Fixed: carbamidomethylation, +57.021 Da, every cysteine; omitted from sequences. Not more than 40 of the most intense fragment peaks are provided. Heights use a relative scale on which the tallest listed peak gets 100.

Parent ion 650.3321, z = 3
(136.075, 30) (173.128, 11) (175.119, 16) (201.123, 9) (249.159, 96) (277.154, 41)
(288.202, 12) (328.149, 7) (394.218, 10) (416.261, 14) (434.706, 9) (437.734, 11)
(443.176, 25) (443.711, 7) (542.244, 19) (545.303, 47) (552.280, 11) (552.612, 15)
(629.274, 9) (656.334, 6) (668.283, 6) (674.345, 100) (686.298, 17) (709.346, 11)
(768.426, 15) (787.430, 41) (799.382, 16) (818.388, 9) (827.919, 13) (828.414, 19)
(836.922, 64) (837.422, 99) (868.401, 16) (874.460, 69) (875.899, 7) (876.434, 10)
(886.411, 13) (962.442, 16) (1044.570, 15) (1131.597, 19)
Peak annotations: {"y1 +R": 175.119, "y2 +L": 288.202, "y3 +Q": 416.261, "y4 +E": 545.303, "y5 +E": 674.345, "y6 +L": 787.430, "y6^2": 394.218, "y7 +S": 874.460, "y7^2": 437.734, "y9 +GL": 1044.570, "y10 +S": 1131.597, "y15^2": 836.922, "b2 +YI": 277.154, "b7": 818.388, "b9 +SG": 962.442, "y5-18": 656.334, "y15-18^2": 827.919, "y15-17^2": 828.414, "a2": 249.159, "internal LS-28": 173.128, "internal LS": 201.123, "internal PTE": 328.149, "internal PTED": 443.176, "internal PTEDV": 542.244, "internal PTEDVS": 629.274, "Y immonium": 136.075, "y15^2 isotope": 837.422}
Best hit: YIPTEDVSGLSLEEQLR
How sure: near certain
Modifications: none | Calculated monoisotopic mass: 1947.9789 Da | Mass error: -2.3 ppm | Cleavages seen: 11 of 16 | Protein's organism: Homo sapiens

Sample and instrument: Taxon: Homo sapiens. Protease used: trypsin. These are HCD spectra.